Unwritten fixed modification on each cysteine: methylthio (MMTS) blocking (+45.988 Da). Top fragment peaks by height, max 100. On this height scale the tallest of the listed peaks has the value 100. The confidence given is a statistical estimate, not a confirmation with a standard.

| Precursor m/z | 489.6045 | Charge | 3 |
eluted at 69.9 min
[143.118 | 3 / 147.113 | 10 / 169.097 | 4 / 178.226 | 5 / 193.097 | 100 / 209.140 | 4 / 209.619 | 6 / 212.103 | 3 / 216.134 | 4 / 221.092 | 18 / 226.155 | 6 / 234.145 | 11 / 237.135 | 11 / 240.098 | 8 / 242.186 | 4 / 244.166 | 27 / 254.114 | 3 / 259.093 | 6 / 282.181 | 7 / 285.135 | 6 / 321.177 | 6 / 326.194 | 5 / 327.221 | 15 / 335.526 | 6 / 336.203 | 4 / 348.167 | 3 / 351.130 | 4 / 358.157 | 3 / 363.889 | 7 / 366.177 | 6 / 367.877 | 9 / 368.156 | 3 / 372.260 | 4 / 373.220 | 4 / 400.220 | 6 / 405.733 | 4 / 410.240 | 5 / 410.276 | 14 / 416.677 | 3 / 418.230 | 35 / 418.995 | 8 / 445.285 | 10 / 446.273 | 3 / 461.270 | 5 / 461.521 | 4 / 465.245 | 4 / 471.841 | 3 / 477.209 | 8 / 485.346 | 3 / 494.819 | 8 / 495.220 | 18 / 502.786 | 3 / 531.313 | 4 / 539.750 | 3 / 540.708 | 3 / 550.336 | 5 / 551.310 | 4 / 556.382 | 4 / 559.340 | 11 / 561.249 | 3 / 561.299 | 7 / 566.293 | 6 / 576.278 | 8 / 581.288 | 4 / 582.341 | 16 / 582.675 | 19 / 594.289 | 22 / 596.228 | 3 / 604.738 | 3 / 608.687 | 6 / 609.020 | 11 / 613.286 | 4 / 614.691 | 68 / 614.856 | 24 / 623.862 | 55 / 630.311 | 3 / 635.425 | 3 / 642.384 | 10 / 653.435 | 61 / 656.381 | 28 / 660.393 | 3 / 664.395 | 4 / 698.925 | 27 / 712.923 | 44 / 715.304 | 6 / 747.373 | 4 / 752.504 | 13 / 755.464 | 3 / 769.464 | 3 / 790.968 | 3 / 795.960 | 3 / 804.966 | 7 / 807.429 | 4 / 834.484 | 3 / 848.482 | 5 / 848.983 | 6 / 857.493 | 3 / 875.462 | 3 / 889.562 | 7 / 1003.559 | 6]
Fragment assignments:
y1 +K	147.113
y2 +P	244.166
y3 +K	372.260
y4 +L	485.346
y5 +A	556.382
y6 +P	653.435
y6²⁺	327.221
y7 +V	752.504
y8 +H	889.562
y8²⁺	445.285
y9²⁺ +V	494.819
y10²⁺ +E	559.340
y11²⁺ +E	623.862
b2 +GY	221.092
b6	715.304
b6²⁺	358.157
y2-H2O	226.155
y10-H2O²⁺	550.336
y11-H2O²⁺	614.856
a2	193.097
int(PAL)	282.181
int(VHV)	336.203
int(EVH-H2O)	348.167
int(EVH)	366.177
int(PALK)	410.276
int(EVHV)	465.245
int(EEVH)	495.220
Likeliest peptide: GYEEVHVPALKPK
Confidence: 0.99
Mods: none; Elemental formula: C68H107N17O19; Calculated mass: 1465.7929 Da; Precursor mass error: -0.8 ppm; Cleavages seen: 11 of 12; From protein: U5 small nuclear ribonucleoprotein 200 kDa helicase (Snrnp200, Q6P4T2); Location: 441-453

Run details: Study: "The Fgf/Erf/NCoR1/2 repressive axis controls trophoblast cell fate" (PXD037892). The sample was taken from Mus musculus. Digestion was done with trypsin. Ions fragmented via HCD.